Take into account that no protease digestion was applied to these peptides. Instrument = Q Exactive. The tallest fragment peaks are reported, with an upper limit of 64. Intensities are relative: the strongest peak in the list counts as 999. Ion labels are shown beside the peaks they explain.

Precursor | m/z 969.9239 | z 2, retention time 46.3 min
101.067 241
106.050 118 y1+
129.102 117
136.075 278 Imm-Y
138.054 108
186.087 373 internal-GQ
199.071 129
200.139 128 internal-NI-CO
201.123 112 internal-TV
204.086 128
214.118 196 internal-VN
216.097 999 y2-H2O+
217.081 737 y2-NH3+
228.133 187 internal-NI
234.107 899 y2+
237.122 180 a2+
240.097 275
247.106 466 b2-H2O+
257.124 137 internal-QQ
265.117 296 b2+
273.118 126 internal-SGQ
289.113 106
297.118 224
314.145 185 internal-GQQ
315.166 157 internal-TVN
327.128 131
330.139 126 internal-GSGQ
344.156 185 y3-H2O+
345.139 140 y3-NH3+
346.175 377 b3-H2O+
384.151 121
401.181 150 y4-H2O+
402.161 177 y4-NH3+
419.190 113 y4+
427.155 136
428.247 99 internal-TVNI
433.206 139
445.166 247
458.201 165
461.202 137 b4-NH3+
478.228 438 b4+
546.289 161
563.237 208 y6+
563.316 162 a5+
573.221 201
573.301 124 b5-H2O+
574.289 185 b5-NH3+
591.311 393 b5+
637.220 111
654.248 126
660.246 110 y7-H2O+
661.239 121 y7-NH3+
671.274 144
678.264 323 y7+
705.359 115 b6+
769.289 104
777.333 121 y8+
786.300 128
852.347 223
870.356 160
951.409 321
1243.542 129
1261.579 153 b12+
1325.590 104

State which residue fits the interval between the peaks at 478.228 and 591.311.
A residue mass of 113.084, that of leucine or isoleucine (L/I), matches the observed gap of 113.083.

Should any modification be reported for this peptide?
No modifications to list.

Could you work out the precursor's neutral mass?
It comes to 1937.833 Da, via (m/z − 1.00728) × 2.

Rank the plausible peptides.
YTVNINGNDGNVDGSGQQS
Probability: 0.99

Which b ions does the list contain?
b2, b4, b5, b6 and b12.

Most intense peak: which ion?
The m/z 216.097 peak is y2-H2O+, meaning the last 2 residues (QS), charge 1+ after loss of water.